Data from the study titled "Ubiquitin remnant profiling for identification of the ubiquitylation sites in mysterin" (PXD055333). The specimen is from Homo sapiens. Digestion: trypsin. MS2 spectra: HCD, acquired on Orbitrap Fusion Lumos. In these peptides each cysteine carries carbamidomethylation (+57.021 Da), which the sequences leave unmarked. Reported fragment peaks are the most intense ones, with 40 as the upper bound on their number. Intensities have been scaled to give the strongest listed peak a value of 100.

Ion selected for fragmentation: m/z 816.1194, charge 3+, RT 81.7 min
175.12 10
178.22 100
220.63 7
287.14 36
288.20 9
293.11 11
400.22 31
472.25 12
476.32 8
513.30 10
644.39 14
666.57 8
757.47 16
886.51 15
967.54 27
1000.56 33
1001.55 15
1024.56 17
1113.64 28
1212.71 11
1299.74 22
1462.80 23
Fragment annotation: 175.12 [y1]; 288.20 [y2]; 644.39 [y4]; 757.47 [y5]; 886.51 [y6]; 1000.56 [y7]; 1113.64 [y8]; 1212.71 [y9]; 1299.74 [y10]; 1462.80 [y11]; 967.54 [y15²⁺]; 287.14 [b3]; 400.22 [b4]; 513.30 [b5]; 472.25 [int ASAK[GG]]
Peptide matches:
#1 SAQLIASAK[GG]YSVINEINK[GG]IR, very likely, 85%
Modifications: a diglycine remnant of ubiquitin on K9 and a diglycine remnant of ubiquitin on K18; Precursor mass error: +1.0 ppm; Protein: E3 ubiquitin-protein ligase RNF213 (RNF213, Q63HN8); Taxon: Homo sapiens; Observed mass: 2445.336 Da; Residues whose order the peaks leave open: S1-Q3, A6-K9, N17-K18